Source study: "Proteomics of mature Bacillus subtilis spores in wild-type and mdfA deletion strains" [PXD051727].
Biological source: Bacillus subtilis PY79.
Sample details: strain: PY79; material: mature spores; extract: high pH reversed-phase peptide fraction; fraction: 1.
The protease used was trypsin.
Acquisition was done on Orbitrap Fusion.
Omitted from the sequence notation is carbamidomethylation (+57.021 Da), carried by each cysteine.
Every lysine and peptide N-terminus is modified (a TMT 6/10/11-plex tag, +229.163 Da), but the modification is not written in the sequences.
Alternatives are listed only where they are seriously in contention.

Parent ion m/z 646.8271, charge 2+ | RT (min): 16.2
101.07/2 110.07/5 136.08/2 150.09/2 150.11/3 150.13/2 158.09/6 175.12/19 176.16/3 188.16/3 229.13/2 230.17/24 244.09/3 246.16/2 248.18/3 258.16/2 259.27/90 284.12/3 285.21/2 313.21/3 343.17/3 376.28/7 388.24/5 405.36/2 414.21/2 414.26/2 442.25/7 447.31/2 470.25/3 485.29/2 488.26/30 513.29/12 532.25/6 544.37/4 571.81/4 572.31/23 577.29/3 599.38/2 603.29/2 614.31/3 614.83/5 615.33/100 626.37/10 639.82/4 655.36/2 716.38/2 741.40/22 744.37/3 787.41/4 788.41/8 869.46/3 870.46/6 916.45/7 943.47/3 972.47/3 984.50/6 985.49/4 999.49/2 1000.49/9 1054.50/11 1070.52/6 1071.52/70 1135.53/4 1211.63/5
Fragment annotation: 175.12 y1 +R, 246.16 y2 +A, 488.26 y4 +QN, 603.29 y5 +D, 716.38 y6 +I, 787.41 y7 +A, 916.45 y8 +E, 577.29 b3 +M(ox)EA, 158.09 y1-NH3, 229.13 y2-NH3, 343.17 y3-NH3, 470.25 y4-H2O, 442.25 b2-CH4SO, 513.29 b3-CH4SO, 626.37 b4-CH4SO, 741.40 b5-CH4SO, 869.46 b6-CH4SO, 614.83 p-CH4SO++, 101.07 imm. Q, 230.17 tag ion
Top candidate: M(ox)EAIDQNAR - probable
Mods: oxidation on M1; Calculated monoisotopic mass: 1291.6393 Da; Bonds covered: 7 of 8; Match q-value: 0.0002; From protein: Cystathionine gamma-lyase (mccB, O05394); Measured neutral mass: 1291.640 Da; Residues the ladder does not order: Q6-N7